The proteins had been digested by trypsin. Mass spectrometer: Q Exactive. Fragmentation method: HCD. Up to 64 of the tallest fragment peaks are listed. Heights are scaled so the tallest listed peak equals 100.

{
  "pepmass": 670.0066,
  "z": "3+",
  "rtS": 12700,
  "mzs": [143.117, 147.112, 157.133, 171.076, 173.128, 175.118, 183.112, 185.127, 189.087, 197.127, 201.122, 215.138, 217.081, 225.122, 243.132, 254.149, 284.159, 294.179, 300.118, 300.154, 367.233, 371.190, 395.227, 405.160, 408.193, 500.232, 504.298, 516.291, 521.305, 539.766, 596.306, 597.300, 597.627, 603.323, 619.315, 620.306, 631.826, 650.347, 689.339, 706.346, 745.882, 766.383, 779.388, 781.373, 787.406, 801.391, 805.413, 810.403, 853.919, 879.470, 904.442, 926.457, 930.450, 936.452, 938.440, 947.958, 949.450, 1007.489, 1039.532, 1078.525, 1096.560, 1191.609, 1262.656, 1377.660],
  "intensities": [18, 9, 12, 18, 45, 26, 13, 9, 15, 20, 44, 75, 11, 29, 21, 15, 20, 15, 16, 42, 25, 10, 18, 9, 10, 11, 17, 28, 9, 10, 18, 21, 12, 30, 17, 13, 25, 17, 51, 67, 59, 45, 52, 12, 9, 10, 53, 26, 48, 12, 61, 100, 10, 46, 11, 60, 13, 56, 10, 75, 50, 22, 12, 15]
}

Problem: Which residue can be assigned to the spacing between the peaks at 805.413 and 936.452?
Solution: That is a gap of 131.039, so it matches methionine (M) (residue mass 131.040).

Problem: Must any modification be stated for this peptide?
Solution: No, nothing to report.

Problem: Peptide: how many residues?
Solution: The peptide has 19 residues.

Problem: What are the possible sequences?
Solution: ISTSEIDALAAMVSDSNKR
Confidence: 0.99

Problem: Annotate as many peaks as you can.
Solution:
* 175.118 = y1 +R
* 619.315 = y5
* 706.346 = y6 +S
* 805.413 = y7 +V
* 936.452 = y8 +M
* 1007.489 = y9 +A
* 1078.525 = y10 +A
* 539.766 = y10++
* 1191.609 = y11 +L
* 596.306 = y11++
* 1262.656 = y12 +A
* 631.826 = y12++
* 689.339 = y13++ +D
* 745.882 = y14++ +I
* 810.403 = y15++ +E
* 853.919 = y16++ +S
* 904.442 = y17++ +T
* 947.958 = y18++ +S
* 201.122 = b2 +IS
* 787.406 = y7-H2O
* 801.391 = y15-H2O++
* 183.112 = b2-H2O
* 284.159 = b3-H2O
* 371.190 = b4-H2O
* 500.232 = b5-H2O
* 173.128 = a2
* 157.133 = internal-AL-CO
* 171.076 = internal-ST-H2O
* 185.127 = internal-AL
* 189.087 = internal-ST
* 215.138 = internal-EI-CO
* 217.081 = internal-SE
* 225.122 = internal-EI-H2O
* 243.132 = internal-EI
* 300.154 = internal-IDA
* 405.160 = internal-STSE

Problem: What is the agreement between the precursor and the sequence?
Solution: We calculate m/z 670.0054, so the error is +1.8 ppm.

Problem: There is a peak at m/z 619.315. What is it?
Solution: For m/z 619.315, the assignment is y5: the last 5 residues (DSNKR), charge 1+.

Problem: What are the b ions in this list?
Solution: b2.

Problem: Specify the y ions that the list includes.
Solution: y1, y5, y6, y7, y8, y9, y10, y11, y12, y13, y14, y15, y16, y17 and y18.